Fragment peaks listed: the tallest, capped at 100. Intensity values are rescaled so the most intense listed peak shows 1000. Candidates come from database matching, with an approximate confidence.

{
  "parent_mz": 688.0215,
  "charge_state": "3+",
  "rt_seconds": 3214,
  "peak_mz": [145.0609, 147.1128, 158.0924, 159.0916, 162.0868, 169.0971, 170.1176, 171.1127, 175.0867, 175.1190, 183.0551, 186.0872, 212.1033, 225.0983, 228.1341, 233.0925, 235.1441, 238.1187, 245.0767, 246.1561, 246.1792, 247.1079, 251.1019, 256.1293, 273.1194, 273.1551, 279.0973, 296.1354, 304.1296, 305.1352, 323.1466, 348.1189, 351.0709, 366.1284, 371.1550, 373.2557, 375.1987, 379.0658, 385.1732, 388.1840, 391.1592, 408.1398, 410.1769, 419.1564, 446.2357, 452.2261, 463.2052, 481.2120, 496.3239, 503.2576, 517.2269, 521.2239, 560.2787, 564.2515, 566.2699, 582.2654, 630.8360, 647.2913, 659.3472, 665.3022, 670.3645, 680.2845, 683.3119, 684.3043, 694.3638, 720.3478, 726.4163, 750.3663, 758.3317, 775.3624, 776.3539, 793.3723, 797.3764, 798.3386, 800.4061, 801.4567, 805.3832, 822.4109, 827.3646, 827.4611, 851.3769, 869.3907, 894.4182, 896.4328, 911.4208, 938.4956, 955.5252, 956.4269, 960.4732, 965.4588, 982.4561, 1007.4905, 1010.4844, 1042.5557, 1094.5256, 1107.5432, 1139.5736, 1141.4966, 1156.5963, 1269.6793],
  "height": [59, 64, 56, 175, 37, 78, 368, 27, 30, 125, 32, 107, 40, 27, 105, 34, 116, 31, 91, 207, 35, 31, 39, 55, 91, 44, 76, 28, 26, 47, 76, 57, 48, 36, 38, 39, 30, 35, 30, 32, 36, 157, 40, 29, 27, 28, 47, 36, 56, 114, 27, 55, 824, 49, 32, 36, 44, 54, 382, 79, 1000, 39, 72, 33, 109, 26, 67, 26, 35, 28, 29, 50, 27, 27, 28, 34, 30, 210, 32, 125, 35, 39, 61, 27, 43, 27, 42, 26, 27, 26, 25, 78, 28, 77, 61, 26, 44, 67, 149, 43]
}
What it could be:
- [Carbamyl]-TKDEYLINSQTTEHIVK | 20%
- TK[Carbamyl]DEYLINSQTTEHIVK | 20%
The peaks do not settle the modification site.
Explained peaks for the first candidate:
1156.60: y10
827.46: y7
1042.56: y9
726.42: y6
147.11: y1
145.06: b1
496.32: y4
256.13: b2-NH3
793.37: b6
273.16: b2
1139.57: y10-NH3
1269.68: y11
955.53: y8
680.28: b5
371.16: b3-NH3
246.18: y2
388.18: b3
776.35: b6-NH3
775.36: b6-H2O
938.50: y8-NH3
517.23: b4
1107.54: b9

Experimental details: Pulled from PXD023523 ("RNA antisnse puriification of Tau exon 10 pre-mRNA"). The sample was taken from Homo sapiens. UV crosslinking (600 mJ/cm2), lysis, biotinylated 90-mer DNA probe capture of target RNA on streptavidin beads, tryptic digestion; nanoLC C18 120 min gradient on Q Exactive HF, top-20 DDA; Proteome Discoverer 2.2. Sample details: strain: SH-SY5Y; material: cells; genotype: stably expressing Tau minigene; treatment: GAPDH mRNA probe pull-down (control); extract: RNA antisense purification after UV crosslinking. The protease here was trypsin. Spectra from Q Exactive HF, fragmentation method HCD.